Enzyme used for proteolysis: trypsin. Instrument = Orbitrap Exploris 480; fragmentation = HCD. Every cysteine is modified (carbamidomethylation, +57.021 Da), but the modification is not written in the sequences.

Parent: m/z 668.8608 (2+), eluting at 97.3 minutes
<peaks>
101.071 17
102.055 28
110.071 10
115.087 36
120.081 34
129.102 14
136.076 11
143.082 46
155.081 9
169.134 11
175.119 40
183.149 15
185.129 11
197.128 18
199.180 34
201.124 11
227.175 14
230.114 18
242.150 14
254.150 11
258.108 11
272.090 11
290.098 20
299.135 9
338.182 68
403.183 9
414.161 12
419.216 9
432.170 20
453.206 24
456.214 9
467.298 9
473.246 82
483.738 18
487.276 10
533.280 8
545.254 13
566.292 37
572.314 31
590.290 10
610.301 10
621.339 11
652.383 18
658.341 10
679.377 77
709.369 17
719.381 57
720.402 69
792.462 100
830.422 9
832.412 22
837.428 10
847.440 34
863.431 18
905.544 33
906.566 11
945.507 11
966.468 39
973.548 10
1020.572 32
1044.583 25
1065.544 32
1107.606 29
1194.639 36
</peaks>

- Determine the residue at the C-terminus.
  Residue: arginine (R).

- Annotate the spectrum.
  115.09: a2, 136.08: Y immonium, 143.08: b2, 175.12: y1, 230.11: b3, 272.09: int SSD-18, 290.10: int SSD, 299.14: b4-18, 338.18: y2, 403.18: int SSDI, 414.16: b5-18, 432.17: b5, 453.21: y3, 545.25: b6, 566.29: y4, 658.34: b7, 679.38: y5, 792.46: y6, 905.54: y7, 1020.57: y8, 1107.61: y9, 1194.64: y10

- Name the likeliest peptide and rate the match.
    AASSDILLIDYR 0.99
Apparently also in the isolation window: ILHEAGVPVGALQFVPGSGR, 3+, precursor 668.70. Ions: 227.18: b2, 473.25: y5, 572.31: y6, 621.34: b6, 719.38: y7, 720.40: b7, 847.44: y8, 973.55: b10, 1044.58: b11